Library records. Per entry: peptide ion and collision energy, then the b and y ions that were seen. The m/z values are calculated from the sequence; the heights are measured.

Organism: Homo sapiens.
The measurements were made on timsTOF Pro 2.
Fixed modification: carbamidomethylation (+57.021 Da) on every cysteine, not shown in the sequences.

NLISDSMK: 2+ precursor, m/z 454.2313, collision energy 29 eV
228.134	20	b(2)+
278.153	18	y(2)+
341.218	3	b(3)+
365.185	39	y(3)+
480.212	13	y(4)+
567.244	88	y(5)+
680.328	100	y(6)+
793.412	9	y(7)+

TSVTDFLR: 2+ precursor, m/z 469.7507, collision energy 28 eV
288.155	24	b(3)+
288.203	14	y(2)+
435.271	52	y(3)+
550.298	46	y(4)+
651.346	100	y(5)+
750.414	93	y(6)+
837.446	31	y(7)+

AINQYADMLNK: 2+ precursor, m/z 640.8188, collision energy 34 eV
261.156	70	y(2)+
299.171	64	b(3)+
374.240	29	y(3)+
427.230	37	b(4)+
505.280	71	y(4)+
620.307	34	y(5)+
661.330	56	b(6)+
691.344	100	y(6)+
854.408	85	y(7)+
907.398	34	b(8)+
982.466	77	y(8)+
1096.509	69	y(9)+

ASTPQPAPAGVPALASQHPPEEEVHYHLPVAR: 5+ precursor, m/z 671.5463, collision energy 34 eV
260.124	40	b(3)+
428.245	65	y(7)++
442.277	69	y(4)+
485.235	100	b(5)+
496.775	23	y(8)++
546.309	21	y(9)++
555.361	86	y(5)+
582.288	23	b(6)+
610.830	19	y(10)++
653.325	35	b(7)+
675.352	21	y(11)++
692.420	9	y(6)+
739.873	54	y(12)++
750.378	10	b(8)+
788.399	86	y(13)++
836.926	82	y(14)++
855.484	39	y(7)+
878.437	18	b(10)+
905.455	49	y(15)++
969.484	46	y(16)++
977.505	22	b(11)+
992.542	14	y(8)+
1140.580	23	y(20)++
1189.106	46	y(21)++

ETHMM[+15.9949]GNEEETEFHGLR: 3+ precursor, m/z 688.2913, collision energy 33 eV
231.098	11	b(2)+
241.645	65	y(4)++
288.203	46	y(2)+
345.224	38	y(3)+
368.156	11	b(3)+
379.701	60	y(6)++
430.225	40	y(7)++
473.673	33	b(8)++
482.283	100	y(4)+
499.197	22	b(4)+
538.195	49	b(9)++
559.267	35	y(9)++
629.352	68	y(5)+
646.232	51	b(5)+
703.254	11	b(6)+
758.394	38	y(6)+
782.838	52	y(13)++
859.442	43	y(7)+
944.877	37	b(16)++
988.485	38	y(8)+
1075.382	12	b(9)+

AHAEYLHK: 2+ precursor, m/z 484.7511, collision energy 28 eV
209.103	56	b(2)+
280.140	43	b(3)+
284.172	67	y(2)+
409.183	33	b(4)+
560.319	21	y(4)+
572.246	100	b(5)+
685.330	26	b(6)+
689.362	39	y(5)+
760.399	24	y(6)+
822.389	38	b(7)+

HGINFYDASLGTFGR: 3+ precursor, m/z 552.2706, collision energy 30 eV
195.088	20	b(2)+
232.140	19	y(2)+
285.145	20	b(5)++
308.172	17	b(3)+
325.685	28	y(6)++
366.677	17	b(6)++
369.201	20	y(7)++
379.209	22	y(3)+
422.215	38	b(4)+
424.190	45	b(7)++
459.709	11	b(8)++
480.257	41	y(4)+
503.225	23	b(9)++
537.278	100	y(5)+
569.283	59	b(5)+
650.362	18	y(6)+
674.320	11	y(12)++
732.346	23	b(6)+
737.394	29	y(7)+
808.431	22	y(8)+
847.373	35	b(7)+
918.410	18	b(8)+
923.458	24	y(9)+
1005.442	14	b(9)+

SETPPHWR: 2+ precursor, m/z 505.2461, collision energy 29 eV
318.130	56	b(3)+
361.198	27	y(2)+
415.182	10	b(4)+
595.310	61	y(4)+
692.363	100	y(5)+
793.410	20	y(6)+
922.453	11	y(7)+

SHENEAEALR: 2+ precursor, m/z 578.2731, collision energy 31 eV
225.098	66	b(2)+
354.141	87	b(3)+
359.240	89	y(3)+
468.184	18	b(4)+
488.283	75	y(4)+
559.320	100	y(5)+
597.226	89	b(5)+
688.362	59	y(6)+
797.306	48	b(7)+
802.405	16	y(7)+
931.448	57	y(8)+
981.427	41	b(9)+

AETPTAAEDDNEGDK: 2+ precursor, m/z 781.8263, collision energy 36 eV
302.135	87	b(3)+
319.161	40	y(3)+
448.204	35	y(4)+
500.235	11	b(5)+
562.247	46	y(5)+
571.272	61	b(6)+
642.309	26	b(7)+
677.274	34	y(6)+
771.352	31	b(8)+
792.301	13	y(7)+
921.343	57	y(8)+
992.380	100	y(9)+
1063.417	56	y(10)+
1164.465	12	y(11)+
1261.518	16	y(12)+
1362.566	12	y(13)+